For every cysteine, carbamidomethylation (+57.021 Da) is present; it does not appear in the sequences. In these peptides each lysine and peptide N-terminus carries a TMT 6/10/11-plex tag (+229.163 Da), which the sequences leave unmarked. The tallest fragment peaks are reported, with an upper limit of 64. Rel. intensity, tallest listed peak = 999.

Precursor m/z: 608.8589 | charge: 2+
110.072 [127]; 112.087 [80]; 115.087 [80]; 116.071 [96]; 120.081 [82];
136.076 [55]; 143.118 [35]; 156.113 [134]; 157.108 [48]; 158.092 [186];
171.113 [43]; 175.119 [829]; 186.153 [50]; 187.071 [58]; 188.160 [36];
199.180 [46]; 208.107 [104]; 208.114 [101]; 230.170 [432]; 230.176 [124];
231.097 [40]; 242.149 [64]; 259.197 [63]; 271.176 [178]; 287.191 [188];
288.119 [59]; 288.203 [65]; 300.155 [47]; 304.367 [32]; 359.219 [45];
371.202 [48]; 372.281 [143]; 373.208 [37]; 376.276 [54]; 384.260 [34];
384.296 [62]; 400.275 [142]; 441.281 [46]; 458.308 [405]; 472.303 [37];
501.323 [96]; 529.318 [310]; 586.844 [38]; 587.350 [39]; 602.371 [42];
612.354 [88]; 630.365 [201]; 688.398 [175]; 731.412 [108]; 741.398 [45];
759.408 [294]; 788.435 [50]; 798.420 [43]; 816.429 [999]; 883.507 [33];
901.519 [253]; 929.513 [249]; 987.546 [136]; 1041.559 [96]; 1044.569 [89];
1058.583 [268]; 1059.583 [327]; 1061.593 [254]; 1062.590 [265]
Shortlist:
  GLETEGLLR (99%)
Modified residues: only the fixed ones
Explained intensity: 68%
Backbone bonds with an ion: 8 of 8
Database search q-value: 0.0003
Taxon: Homo sapiens
Order not fixed by the main ion series: none
Assignments:
112.087,imm R-NH3
143.118,internal-GL-CO
157.108,y1-H2O+
158.092,y1-NH3+
171.113,internal-GL
175.119,y1+
187.071,internal-EG
230.170,cleaved tag
231.097,internal-ET
259.197,a1+
271.176,y2-NH3+
287.191,b1+
288.119,internal-TEG
288.203,y2+
300.155,internal-EGL
372.281,a2+
384.260,y3-NH3+
400.275,b2+
441.281,y4-NH3+
458.308,y4+
501.323,a3+
529.318,b3+
587.350,y5+
602.371,a4+
612.354,b4-H2O+
630.365,b4+
688.398,y6+
731.412,a5+
741.398,b5-H2O+
759.408,b5+
788.435,a6+
798.420,b6-H2O+
816.429,b6+
901.519,a7+
929.513,b7+

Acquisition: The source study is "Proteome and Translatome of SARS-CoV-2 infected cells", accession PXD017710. Organism(s): Homo sapiens. The proteins were cleaved with trypsin. How were the spectra acquired? On Q Exactive HF, using HCD.